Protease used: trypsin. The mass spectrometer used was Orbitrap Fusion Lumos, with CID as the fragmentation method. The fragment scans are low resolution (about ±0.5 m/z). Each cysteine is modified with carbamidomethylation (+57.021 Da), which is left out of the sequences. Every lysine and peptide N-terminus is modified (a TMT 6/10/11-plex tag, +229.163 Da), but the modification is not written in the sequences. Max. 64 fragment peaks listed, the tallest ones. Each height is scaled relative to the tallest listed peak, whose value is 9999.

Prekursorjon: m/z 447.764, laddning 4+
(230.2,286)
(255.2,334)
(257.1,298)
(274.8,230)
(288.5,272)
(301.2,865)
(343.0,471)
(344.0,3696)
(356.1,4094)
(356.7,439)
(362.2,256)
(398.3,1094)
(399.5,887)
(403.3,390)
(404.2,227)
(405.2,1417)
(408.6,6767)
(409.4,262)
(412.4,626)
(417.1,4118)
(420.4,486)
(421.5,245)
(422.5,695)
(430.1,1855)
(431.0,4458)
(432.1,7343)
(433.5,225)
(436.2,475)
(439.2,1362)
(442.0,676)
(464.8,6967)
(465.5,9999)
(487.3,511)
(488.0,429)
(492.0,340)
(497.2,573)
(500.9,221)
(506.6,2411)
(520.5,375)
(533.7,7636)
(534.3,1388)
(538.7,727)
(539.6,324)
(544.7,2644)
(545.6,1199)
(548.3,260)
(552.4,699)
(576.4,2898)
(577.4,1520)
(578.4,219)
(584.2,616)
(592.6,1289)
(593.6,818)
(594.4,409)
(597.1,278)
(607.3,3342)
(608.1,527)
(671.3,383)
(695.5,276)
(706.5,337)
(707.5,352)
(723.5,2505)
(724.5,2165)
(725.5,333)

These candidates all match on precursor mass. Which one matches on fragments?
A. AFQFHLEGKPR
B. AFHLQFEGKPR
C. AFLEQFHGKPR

Chosen: A (AFQFHLEGKPR).

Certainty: 99%
Assignments: 344.0 = y4^2+, 408.6 = y5^2+, 464.8 = y6^2+, 533.7 = y7^2+, 356.1 = y7^3+, 607.3 = y8^2+, 405.2 = y8^3+, 301.2 = b1, 576.4 = b3, 723.5 = b4, 431.0 = b5^2+, 506.6 = b9^3+, 548.3 = a3